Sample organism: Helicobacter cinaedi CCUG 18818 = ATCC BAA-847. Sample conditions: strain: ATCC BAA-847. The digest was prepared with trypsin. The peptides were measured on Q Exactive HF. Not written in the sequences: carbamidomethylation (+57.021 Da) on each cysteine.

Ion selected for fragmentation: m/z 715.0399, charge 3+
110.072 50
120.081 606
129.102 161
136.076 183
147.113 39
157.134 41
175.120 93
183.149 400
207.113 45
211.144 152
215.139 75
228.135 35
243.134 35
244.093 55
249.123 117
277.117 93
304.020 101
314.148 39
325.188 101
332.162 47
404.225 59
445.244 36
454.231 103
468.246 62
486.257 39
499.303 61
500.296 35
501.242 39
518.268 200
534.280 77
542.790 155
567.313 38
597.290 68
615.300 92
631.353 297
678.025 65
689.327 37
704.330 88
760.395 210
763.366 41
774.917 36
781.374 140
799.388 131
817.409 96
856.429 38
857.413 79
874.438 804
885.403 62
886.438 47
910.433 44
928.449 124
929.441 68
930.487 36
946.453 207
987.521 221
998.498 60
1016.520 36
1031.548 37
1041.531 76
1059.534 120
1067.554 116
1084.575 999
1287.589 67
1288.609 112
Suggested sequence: ELKDEPSFLPINEINTQR [0.99]
Formula: C94H151N25O32 | Matched intensity: 77% | Backbone bonds with an ion: 13 of 17 | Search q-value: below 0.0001 | Protein match: Flavin-dependent thymidylate synthase (thyX, A0AAI8MPN2) | Organism: Helicobacter cinaedi | Measured neutral mass: 2142.098 Da | Order not fixed by the main ion series: E1-L2, K3-D4, P6-S7, T16-Q17
Interpreted peaks:
110.072 50 n/a
120.081 606 immonium F
129.102 161 n/a
136.076 183 n/a
147.113 39 n/a
157.134 41 n/a
175.120 93 y1
183.149 400 int LP-28
207.113 45 n/a
211.144 152 int LP
215.139 75 a2
228.135 35 int IN
243.134 35 b2
244.093 55 int NE
249.123 117 n/a
277.117 93 n/a
304.020 101 n/a
314.148 39 int PSF-18
325.188 101 int PIN
332.162 47 int PSF
404.225 59 y3
445.244 36 int PSFL
454.231 103 int PINE
468.246 62 b4-18
486.257 39 b4
499.303 61 n/a
500.296 35 n/a
501.242 39 y4-17
518.268 200 y4
534.280 77 y9-17^2
542.790 155 y9^2
567.313 38 int PINEI
597.290 68 b5-18
615.300 92 b5
631.353 297 y5
678.025 65 n/a
689.327 37 n/a
704.330 88 n/a
760.395 210 y6
763.366 41 n/a
774.917 36 n/a
781.374 140 b7-18
799.388 131 b7
817.409 96 n/a
856.429 38 y7-18
857.413 79 y7-17
874.438 804 y7
885.403 62 n/a
886.438 47 n/a
910.433 44 n/a
928.449 124 b8-18
929.441 68 n/a
930.487 36 n/a
946.453 207 b8
987.521 221 y8
998.498 60 n/a
1016.520 36 n/a
1031.548 37 a9
1041.531 76 b9-18
1059.534 120 b9
1067.554 116 y9-17
1084.575 999 y9
1287.589 67 n/a
1288.609 112 n/a